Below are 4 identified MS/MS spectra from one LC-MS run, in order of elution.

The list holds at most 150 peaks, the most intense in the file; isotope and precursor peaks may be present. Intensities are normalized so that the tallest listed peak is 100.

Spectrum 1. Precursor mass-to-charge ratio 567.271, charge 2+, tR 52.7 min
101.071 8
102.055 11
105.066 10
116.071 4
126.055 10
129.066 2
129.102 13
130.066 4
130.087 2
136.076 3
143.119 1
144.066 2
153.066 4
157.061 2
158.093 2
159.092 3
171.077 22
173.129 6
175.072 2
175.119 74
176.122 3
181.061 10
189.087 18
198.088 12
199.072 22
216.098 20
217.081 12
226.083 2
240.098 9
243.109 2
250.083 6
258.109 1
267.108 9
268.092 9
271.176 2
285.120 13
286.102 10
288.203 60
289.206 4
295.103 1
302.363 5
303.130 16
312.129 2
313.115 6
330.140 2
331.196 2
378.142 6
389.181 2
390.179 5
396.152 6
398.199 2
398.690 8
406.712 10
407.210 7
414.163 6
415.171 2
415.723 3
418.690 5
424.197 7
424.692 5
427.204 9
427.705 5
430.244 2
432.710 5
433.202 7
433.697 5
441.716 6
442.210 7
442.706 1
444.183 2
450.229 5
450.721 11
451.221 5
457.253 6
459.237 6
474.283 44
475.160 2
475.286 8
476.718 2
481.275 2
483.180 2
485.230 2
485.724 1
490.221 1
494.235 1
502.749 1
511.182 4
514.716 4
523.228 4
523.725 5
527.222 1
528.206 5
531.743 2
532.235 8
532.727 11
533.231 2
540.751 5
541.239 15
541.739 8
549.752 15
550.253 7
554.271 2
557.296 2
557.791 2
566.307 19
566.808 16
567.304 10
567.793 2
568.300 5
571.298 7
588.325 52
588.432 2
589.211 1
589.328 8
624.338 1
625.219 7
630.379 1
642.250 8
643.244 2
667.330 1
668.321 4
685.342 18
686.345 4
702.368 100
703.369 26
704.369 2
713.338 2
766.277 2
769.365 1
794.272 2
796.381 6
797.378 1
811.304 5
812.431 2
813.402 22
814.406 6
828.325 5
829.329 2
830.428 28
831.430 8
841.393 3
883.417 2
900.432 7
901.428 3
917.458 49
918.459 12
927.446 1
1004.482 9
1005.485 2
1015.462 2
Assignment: ESSQNNWLR, probability 99%
Ion assignments: immonium Q = 101.071; a1 = 102.055; internal SS-H2O = 157.061; y1-NH3 = 158.093; immonium W = 159.092; internal SS = 175.072; y1 = 175.119; y1 isotope = 176.122; a2 = 189.087; internal SQ-H2O = 198.088; b2-H2O = 199.072; internal SQ = 216.098; b2 = 217.081; internal QN = 243.109; y2-NH3 = 271.176; internal SSQ-H2O = 285.120; b3-H2O = 286.102; y2 = 288.203; y2 isotope = 289.206; internal SSQ = 303.130; internal SQN-H2O = 312.129; internal SQN = 330.140; b4-H2O = 414.163; internal NNW = 415.171; internal SQNN = 444.183; y7-H2O++ = 450.229; y7-NH3++ = 450.721; y7-NH3++ isotope = 451.221; y3-NH3 = 457.253; y7++ = 459.237; y3 = 474.283; y3 isotope = 475.286; y8-NH3++ = 494.235; y8++ = 502.749; b5-H2O = 528.206; y4-NH3 = 571.298; y4 = 588.325; y4 isotope = 589.328; b6-H2O = 642.250; y5-NH3 = 685.342; y5-NH3 isotope = 686.345; y5 = 702.368; y5 isotope = 703.369; y5 2nd isotope = 704.369; y6-NH3 = 813.402; y6-NH3 isotope = 814.406; b7-H2O = 828.325; b7-H2O isotope = 829.329; y6 = 830.428; y6 isotope = 831.430; y7-NH3 = 900.432; y7-NH3 isotope = 901.428; y7 = 917.458; y7 isotope = 918.459; y8 = 1004.482; y8 isotope = 1005.485

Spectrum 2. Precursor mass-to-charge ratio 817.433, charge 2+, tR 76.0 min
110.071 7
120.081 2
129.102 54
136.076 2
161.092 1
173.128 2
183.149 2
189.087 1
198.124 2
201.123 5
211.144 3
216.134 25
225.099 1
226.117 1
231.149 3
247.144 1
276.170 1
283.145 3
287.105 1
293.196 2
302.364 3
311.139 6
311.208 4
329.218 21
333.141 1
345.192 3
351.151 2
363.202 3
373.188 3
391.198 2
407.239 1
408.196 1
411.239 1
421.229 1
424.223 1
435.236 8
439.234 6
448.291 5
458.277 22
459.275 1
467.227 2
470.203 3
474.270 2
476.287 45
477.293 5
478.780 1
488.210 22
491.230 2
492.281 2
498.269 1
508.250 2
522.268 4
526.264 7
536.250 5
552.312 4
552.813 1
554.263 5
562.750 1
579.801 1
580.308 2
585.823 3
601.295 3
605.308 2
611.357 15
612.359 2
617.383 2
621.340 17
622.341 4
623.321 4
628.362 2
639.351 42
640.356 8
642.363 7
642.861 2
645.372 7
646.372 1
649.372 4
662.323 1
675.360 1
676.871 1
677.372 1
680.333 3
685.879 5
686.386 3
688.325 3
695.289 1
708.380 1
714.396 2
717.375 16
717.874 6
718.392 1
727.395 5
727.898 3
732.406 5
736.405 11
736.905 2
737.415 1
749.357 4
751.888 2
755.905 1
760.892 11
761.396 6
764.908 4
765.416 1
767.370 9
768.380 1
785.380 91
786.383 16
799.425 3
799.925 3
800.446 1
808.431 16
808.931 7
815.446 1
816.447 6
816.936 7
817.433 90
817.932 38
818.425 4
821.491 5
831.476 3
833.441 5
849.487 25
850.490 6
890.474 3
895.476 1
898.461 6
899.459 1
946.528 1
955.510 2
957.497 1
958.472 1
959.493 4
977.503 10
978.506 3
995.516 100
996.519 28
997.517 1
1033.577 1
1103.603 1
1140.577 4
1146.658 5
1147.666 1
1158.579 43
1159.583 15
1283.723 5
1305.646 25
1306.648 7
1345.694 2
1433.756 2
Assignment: ISKFYPIPSLHSTGS, probability 99%
Ion assignments: immonium H = 110.071; immonium F = 120.081; immonium Y = 136.076; internal ST-CO = 161.092; a2 = 173.128; internal PI-CO = 183.149; internal ST = 189.087; internal SK-H2O = 198.124; b2 = 201.123; internal PI = 211.144; internal SK = 216.134; internal HS = 225.099; internal KF = 276.170; internal FY-CO = 283.145; internal FY = 311.139; b3-H2O = 311.208; b3 = 329.218; y4-H2O = 333.141; internal SKF-H2O = 345.192; y4 = 351.151; internal SKF = 363.202; internal PSLH = 435.236; internal KFY = 439.234; a4 = 448.291; b4-H2O = 458.277; y5-H2O = 470.203; b4 = 476.287; b4 isotope = 477.293; y5 = 488.210; internal PSLHS = 522.268; internal SKFY = 526.264; y6 = 601.295; a5 = 611.357; a5 isotope = 612.359; b5-H2O = 621.340; b5-H2O isotope = 622.341; b5 = 639.351; b5 isotope = 640.356; b11++ = 642.363; b11++ isotope = 642.861; internal PIPSLH = 645.372; internal PIPSLH isotope = 646.372; b12-H2O++ = 676.871; b12-H2O++ isotope = 677.372; b12++ = 685.879; b12++ isotope = 686.386; y7 = 688.325; y13++ = 717.375; y13++ isotope = 717.874; b6-H2O = 718.392; b13-H2O++ = 727.395; b13-H2O++ isotope = 727.898; b6 = 736.405; y14-H2O++ = 751.888; b14-H2O++ = 755.905; y14++ = 760.892; y14++ isotope = 761.396; b14++ = 764.908; b14++ isotope = 765.416; y8-H2O = 767.370; y8-H2O isotope = 768.380; y8 = 785.380; y8 isotope = 786.383; parent-H2O++ = 808.431; parent-H2O++ isotope = 808.931; parent++ = 817.433; parent++ isotope = 817.932; a7 = 821.491; b7-H2O = 831.476; b7 = 849.487; b7 isotope = 850.490; y9 = 898.461; y9 isotope = 899.459; y10-H2O = 977.503; y10-H2O isotope = 978.506; y10 = 995.516; y10 isotope = 996.519; y10 2nd isotope = 997.517; b9 = 1033.577; y11-H2O = 1140.577; b10 = 1146.658; b10 isotope = 1147.666; y11 = 1158.579; y11 isotope = 1159.583; b11 = 1283.723; y12 = 1305.646; y12 isotope = 1306.648; y13 = 1433.756

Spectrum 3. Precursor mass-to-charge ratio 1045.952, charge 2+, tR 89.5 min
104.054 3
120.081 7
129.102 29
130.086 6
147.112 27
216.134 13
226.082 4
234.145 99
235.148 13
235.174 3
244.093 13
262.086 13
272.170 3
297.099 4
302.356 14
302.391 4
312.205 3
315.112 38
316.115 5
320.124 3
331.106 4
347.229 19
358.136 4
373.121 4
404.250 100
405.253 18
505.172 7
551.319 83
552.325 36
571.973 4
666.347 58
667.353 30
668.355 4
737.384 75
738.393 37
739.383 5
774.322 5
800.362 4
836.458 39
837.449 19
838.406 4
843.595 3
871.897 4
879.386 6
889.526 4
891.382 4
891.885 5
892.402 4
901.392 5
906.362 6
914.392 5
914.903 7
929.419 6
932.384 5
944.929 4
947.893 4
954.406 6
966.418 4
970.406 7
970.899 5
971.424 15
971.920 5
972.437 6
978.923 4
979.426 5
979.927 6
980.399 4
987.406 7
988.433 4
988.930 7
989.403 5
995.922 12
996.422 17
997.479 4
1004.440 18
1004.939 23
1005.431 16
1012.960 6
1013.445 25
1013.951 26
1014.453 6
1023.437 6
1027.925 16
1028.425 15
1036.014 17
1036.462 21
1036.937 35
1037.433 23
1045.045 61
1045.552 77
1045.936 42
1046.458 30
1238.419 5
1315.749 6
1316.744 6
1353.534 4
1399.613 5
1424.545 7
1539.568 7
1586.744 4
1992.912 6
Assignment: C(+57.02)MLNENM(+15.99)SVC(+57.02)VADFGLSK, probability 85% or another sequence or form, probability 15%
Ion assignments: immonium M = 104.054; immonium F = 120.081; y1-H2O = 129.102; y1-NH3 = 130.086; y1 = 147.112; y2-H2O = 216.134; internal NE-H2O = 226.082; y2 = 234.145; y2 isotope = 235.148; internal NE = 244.093; internal NM(+15.99) = 262.086; internal DFG = 320.124; y3 = 347.229; internal NEN = 358.136; y4 = 404.250; y4 isotope = 405.253; internal NENM(+15.99) = 505.172; y5 = 551.319; y5 isotope = 552.325; y6 = 666.347; y6 isotope = 667.353; y6 2nd isotope = 668.355; y7 = 737.384; y7 isotope = 738.393; y8 = 836.458; parent-CH4SO++ = 1013.951; parent-CH4SO++ isotope = 1014.453

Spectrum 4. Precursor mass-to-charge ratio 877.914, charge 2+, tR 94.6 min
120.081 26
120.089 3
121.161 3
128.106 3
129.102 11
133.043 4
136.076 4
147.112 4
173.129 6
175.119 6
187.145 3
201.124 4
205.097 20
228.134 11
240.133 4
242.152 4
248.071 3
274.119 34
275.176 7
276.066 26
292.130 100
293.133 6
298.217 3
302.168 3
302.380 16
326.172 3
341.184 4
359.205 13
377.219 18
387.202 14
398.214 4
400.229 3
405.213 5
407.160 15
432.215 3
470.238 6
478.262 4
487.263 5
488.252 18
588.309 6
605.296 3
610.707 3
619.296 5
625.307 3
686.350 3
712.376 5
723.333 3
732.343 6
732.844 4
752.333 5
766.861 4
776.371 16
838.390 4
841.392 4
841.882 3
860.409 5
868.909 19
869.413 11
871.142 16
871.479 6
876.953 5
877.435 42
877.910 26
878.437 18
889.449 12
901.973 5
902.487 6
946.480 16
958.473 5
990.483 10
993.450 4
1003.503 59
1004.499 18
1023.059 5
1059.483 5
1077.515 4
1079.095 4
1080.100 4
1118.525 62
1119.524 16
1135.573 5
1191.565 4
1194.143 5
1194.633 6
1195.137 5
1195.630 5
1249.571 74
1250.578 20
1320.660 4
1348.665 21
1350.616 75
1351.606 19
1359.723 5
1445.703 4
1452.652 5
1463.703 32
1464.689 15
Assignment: FGSLTMDGGLRNVDC(+57.02)L, probability 99%
Ion assignments: immonium F = 120.081; immonium C(cam) = 133.043; internal SL-CO = 173.129; internal SL = 201.124; b2 = 205.097; internal GGL = 228.134; internal DC(+57.02)-CO = 248.071; b3-H2O = 274.119; internal DC(+57.02) = 276.066; b3 = 292.130; b3 isotope = 293.133; a4 = 377.219; b4-H2O = 387.202; b4 = 405.213; y3 = 407.160; b5-H2O = 488.252; b6-H2O = 619.296; b12++ = 625.307; b14++ = 732.343; b14++ isotope = 732.844; b7 = 752.333; y14-H2O++ = 766.861; y6 = 776.371; parent-H2O++ = 868.909; parent-H2O++ isotope = 869.413; parent++ = 877.910; y7 = 889.449; y8 = 946.480; y9 = 1003.503; y9 isotope = 1004.499; y10 = 1118.525; y10 isotope = 1119.524; b11 = 1135.573; y11 = 1249.571; y11 isotope = 1250.578; b13 = 1348.665; y12 = 1350.616; b14-H2O = 1445.703; b14 = 1463.703

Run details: Sampled organism(s): Homo sapiens. The sample: material: cultured breast cancer cells. Frag. method: HCD.